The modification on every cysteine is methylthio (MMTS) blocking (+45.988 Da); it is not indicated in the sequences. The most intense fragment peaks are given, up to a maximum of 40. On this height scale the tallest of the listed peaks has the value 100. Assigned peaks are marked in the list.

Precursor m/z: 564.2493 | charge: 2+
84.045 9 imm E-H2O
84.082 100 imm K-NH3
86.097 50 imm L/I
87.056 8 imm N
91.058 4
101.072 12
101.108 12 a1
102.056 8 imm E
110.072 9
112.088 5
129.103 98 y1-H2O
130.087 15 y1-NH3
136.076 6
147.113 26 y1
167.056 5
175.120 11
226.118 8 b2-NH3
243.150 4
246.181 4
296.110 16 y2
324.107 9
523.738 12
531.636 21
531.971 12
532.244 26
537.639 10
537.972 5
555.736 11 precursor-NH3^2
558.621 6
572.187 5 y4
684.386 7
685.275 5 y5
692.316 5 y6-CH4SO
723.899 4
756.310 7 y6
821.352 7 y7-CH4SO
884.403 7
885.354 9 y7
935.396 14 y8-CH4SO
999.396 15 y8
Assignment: KNEALM(+15.99)ECK
Confidence: very high
Modifications: oxidation on M6
Theoretical neutral mass: 1126.4821 Da
Precursor error: +1.7 ppm
Cleavages seen: 7 of 8
Organism: Homo sapiens
Precursor neutral mass: 1126.484 Da

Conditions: The sample originates from Homo sapiens. Sample details: strain: HEK293T; material: cells (anti-FLAG immunoprecipitate); time: 48 h after transfection. The proteins were cleaved with trypsin. MS instrument: Q Exactive | fragmentation: HCD.